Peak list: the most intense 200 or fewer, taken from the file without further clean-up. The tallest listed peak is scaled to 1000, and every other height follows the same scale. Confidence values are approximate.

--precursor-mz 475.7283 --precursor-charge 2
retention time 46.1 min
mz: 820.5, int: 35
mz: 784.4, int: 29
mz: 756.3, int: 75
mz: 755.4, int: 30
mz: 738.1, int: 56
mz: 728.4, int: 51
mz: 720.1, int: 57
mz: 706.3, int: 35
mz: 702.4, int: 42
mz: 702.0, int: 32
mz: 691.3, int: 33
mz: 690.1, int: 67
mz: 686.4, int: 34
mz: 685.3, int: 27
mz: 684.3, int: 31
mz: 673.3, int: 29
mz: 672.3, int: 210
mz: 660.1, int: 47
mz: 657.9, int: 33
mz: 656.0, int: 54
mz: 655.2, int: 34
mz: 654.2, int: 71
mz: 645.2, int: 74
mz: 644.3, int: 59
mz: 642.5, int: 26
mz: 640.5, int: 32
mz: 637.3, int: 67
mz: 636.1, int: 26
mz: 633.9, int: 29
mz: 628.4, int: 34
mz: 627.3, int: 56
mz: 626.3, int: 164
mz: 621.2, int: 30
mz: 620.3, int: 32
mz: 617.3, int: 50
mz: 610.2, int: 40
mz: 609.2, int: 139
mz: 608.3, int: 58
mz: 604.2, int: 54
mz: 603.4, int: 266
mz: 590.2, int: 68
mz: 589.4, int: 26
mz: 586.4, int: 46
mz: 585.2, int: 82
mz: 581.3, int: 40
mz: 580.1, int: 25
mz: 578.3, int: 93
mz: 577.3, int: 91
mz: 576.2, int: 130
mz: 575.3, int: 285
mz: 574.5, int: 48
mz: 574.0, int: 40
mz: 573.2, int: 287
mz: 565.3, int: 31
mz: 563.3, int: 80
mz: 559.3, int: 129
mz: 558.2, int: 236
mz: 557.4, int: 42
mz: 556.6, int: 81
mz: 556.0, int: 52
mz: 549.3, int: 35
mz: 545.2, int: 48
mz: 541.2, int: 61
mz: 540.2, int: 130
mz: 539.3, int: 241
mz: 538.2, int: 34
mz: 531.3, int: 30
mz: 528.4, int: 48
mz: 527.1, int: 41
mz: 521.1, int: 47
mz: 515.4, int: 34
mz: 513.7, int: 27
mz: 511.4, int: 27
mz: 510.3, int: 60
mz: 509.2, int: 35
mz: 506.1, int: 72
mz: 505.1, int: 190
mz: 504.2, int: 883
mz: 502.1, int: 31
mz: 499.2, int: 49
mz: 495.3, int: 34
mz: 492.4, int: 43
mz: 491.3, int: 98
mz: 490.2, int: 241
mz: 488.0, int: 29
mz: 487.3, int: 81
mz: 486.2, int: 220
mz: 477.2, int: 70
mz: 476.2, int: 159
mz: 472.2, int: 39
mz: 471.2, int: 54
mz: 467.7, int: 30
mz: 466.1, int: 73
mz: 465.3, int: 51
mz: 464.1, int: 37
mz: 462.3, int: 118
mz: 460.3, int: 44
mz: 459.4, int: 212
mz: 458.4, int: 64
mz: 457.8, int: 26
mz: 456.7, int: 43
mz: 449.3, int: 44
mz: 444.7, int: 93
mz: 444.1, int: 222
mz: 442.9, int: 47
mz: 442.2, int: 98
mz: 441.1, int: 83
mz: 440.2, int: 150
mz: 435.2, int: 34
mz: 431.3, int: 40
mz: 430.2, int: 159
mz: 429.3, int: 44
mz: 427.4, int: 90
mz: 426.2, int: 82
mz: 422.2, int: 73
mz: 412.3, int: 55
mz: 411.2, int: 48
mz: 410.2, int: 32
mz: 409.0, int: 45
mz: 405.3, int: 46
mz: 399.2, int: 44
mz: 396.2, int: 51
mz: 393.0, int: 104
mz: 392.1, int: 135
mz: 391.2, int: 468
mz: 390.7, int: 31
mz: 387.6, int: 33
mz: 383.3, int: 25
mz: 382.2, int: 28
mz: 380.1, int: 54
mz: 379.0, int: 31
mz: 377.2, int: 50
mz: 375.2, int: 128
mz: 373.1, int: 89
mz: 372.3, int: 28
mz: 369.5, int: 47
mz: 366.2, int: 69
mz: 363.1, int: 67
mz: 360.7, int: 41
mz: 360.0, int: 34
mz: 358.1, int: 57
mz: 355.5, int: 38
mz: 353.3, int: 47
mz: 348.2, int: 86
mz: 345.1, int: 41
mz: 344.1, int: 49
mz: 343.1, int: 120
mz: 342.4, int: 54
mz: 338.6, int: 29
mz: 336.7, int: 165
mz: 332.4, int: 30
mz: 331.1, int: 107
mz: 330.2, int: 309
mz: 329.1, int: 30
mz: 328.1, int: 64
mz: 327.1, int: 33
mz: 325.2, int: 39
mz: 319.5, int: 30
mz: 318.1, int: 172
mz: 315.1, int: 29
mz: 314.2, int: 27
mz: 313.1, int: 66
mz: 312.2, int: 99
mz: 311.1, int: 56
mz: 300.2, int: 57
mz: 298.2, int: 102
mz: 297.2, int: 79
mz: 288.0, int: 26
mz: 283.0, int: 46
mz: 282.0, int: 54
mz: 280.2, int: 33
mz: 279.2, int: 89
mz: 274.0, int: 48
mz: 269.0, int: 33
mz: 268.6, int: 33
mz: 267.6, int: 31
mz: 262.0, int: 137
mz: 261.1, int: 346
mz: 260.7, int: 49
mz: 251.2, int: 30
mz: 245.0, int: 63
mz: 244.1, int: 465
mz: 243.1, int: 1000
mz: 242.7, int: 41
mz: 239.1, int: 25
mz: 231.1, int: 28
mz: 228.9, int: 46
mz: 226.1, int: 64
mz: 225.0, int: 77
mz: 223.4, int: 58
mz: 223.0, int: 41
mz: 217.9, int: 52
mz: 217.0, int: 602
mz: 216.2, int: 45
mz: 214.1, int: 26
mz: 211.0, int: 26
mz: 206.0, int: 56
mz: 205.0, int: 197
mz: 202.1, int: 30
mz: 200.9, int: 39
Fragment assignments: b_2-18 243.1, b_5 504.2, y_2 or b_2 261.1, y_3-18 330.2, b_6 603.4, b_5-18 486.2, b_7-18 672.3, b_5 isotope 505.1, b_3 318.1, b_4 375.2, y_3 348.2, b_5-18 isotope 487.3, b_6 isotope 604.2, b_7-18 isotope 673.3
Suggested sequence: LM[Oxidation]GGEVSEL (98%)
Modifications: oxidation on M2 | Calculated mass: 949.4426 Da | Precursor mass error: -0.6 ppm | Share of listed intensity explained: 23% | Bonds covered: 4 of 8 | Peptide ends: one end was not made by the enzyme | Stretches of unproven order: L1-G3, S7-L9

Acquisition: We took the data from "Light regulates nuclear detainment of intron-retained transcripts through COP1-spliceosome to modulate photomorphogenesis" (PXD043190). The origin of the sample is Arabidopsis thaliana. The sample: genotype: DCS6 overexpression (YFP tag); treatment: immunoprecipitation bait DCS6 (YFP tag). The digestion used trypsin. The spectra come from Orbitrap Fusion, and fragmentation was by HCD. Fragment masses are of low resolution, good to about 0.5 m/z.